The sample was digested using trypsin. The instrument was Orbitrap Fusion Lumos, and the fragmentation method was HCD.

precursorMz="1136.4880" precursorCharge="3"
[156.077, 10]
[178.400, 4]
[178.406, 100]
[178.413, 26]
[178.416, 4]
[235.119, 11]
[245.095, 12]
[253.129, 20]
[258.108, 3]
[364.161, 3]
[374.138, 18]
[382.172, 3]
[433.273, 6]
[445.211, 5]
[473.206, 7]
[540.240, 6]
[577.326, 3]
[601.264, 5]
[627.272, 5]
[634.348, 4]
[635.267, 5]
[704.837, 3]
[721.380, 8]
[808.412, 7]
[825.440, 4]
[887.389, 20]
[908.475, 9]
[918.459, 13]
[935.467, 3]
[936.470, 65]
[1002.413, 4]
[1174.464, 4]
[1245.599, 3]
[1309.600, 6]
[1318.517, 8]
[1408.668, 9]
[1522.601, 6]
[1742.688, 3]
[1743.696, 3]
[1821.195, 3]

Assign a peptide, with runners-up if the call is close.
(tmtpro)-QGSGSSQPM(ox)EVQEGYGFGSGDDPYSSAEPH
Match confidence: strong

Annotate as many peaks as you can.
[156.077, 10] [y1+]
[178.400, 4] [?]
[178.406, 100] [?]
[178.413, 26] [?]
[178.416, 4] [?]
[235.119, 11] [y2-H2O+]
[245.095, 12] [PM(ox) internal]
[253.129, 20] [y2+]
[258.108, 3] [QE internal]
[364.161, 3] [y3-H2O+]
[374.138, 18] [PM(ox)E internal]
[382.172, 3] [y3+]
[433.273, 6] [b1+]
[445.211, 5] [?]
[473.206, 7] [PM(ox)EV internal]
[540.240, 6] [y5+]
[577.326, 3] [b3+]
[601.264, 5] [PM(ox)EVQ internal]
[627.272, 5] [y6+]
[634.348, 4] [b4+]
[635.267, 5] [PYSSAE internal]
[704.837, 3] [?]
[721.380, 8] [b5+]
[808.412, 7] [b6+]
[825.440, 4] [?]
[887.389, 20] [y8+]
[908.475, 9] [a7+]
[918.459, 13] [b7-H2O+]
[935.467, 3] [?]
[936.470, 65] [b7+]
[1002.413, 4] [y9+]
[1174.464, 4] [y11+]
[1245.599, 3] [b10-CH4SO+]
[1309.600, 6] [b10+]
[1318.517, 8] [y13+]
[1408.668, 9] [b11+]
[1522.601, 6] [y15+]
[1742.688, 3] [y17+]
[1743.696, 3] [y17+ M+1]
[1821.195, 3] [?]

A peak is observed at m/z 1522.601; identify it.
The ion y15+ accounts for m/z 1522.601: the last 15 residues (GFGSGDDPYSSAEPH), charge 1+.

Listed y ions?
y1, y2, y3, y5, y6, y8, y9, y11, y13, y15 and y17.

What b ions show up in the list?
b1, b3, b4, b5, b6, b7, b10 and b11.

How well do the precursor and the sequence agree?
The computed m/z is 1136.4904; the error is therefore -2.1 ppm.